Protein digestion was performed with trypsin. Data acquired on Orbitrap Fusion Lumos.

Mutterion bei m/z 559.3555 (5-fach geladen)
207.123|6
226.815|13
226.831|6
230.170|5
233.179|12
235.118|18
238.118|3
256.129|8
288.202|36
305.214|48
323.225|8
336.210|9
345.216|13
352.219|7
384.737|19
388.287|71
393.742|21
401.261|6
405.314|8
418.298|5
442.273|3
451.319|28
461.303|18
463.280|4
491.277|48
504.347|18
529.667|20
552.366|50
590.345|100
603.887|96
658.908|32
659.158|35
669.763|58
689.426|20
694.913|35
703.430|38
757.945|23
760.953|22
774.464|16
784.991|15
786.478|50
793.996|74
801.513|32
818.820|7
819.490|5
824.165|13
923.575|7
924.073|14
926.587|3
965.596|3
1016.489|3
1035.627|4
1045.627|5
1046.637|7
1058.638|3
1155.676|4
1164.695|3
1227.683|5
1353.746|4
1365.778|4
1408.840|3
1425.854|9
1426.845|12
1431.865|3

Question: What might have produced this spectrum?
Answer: [+304.2071]-GQ[+0.9840]VLAK[+304.2071]PGTIK[+304.2071]PHTK[+304.2071]
Estimated confidence: secure, 98%

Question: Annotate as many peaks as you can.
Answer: 207.123 is internal PH-CO; 235.118 is internal PH; 238.118 is internal PGT-H2O; 256.129 is internal PGT; 305.214 is tag ion; 336.210 is y(3)-H2O++; 345.216 is y(3)++; 384.737 is y(4)-H2O++; 393.742 is y(4)++; 451.319 is y(1); 461.303 is y(13)^5; 463.280 is a(2); 491.277 is b(2); 504.347 is internal AK[+304.2071]; 529.667 is y(9)+++; 552.366 is y(2); 590.345 is b(3); 603.887 is b(6)++; 669.763 is b(11)+++; 689.426 is y(3); 703.430 is b(4); 774.464 is b(5); 784.991 is y(9)-H2O++; 786.478 is y(4); 793.996 is y(9)++; 801.513 is internal PGTIK[+304.2071]